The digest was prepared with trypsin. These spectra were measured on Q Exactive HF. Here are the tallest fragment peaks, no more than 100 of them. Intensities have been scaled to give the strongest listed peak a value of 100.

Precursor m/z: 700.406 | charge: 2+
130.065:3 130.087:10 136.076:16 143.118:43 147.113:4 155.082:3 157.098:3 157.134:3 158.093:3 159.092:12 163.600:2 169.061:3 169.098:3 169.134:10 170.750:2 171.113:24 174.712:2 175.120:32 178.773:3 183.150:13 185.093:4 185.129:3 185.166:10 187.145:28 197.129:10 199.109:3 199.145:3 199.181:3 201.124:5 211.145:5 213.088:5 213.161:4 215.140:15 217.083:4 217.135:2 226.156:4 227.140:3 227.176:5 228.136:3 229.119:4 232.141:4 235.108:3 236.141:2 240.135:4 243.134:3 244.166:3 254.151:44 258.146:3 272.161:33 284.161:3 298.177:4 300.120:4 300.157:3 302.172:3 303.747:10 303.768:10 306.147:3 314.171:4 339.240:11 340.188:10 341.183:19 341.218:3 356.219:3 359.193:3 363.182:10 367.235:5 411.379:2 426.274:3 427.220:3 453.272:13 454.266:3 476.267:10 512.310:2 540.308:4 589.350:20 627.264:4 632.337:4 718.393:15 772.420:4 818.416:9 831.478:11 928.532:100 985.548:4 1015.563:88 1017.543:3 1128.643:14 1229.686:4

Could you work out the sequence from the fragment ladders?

Neutral mass 1398.797 Da (precursor m/z 700.406, 2+).

y ladder (C-terminus first), start = water + proton (19.018):
y1 175.120: +156.102 = R
y2 232.141: +57.021 = G
y3 363.182: +131.041 = M
y4 476.267: +113.085 = L/I
y5 589.350: +113.083 = L/I
y6 718.393: +129.043 = E
y7 831.478: +113.085 = L/I
y8 928.532: +97.054 = P
y9 1015.563: +87.031 = S
y10 1128.643: +113.080 = L/I
y11 1229.686: +101.043 = T
Interval from the last y ion to the full peptide (MH+): 170.12 = a mass that would fit A + V, or G + L/I

b series read N-terminus first; origin at a proton (1.007):
b2 171.113: +170.106 = a mass that would fit A + V, or G + L/I
b3 272.161: +101.048 = T

Together the steps give (170.106 Da)TLSPLELLMGR, with each open stretch written as its mass. Each L may be isoleucine.

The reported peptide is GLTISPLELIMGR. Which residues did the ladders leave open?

170.106 Da is GL, whose residues add up to 170.106.
Its calculated mass is 1398.790 Da, and the precursor gives 1398.797.

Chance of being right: 0.99
Peak assignments: 175.12 -> y1; 232.14 -> y2; 363.18 -> y3; 476.27 -> y4; 589.35 -> y5; 718.39 -> y6; 831.48 -> y7; 928.53 -> y8; 1015.56 -> y9; 1128.64 -> y10; 1229.69 -> y11; 171.11 -> b2; 272.16 -> b3; 158.09 -> y1-NH3; 254.15 -> b3-H2O; 367.24 -> b4-H2O; 454.27 -> b5-H2O; 143.12 -> a2; 244.17 -> a3; 157.10 -> internal SP-CO; 183.15 -> internal PL-CO; 185.09 -> internal SP; 187.15 -> internal LT-CO; 197.13 -> internal LT-H2O; 199.18 -> internal LI-CO; 201.12 -> internal IS; 211.15 -> internal PL; 215.14 -> internal LT; 227.18 -> internal LI; 243.13 -> internal LE; 284.16 -> internal TIS-H2O; 298.18 -> internal ISP; 302.17 -> internal TIS; 340.19 -> internal PLE; 356.22 -> internal LEL; 427.22 -> internal SPLE; 453.27 -> internal PLEL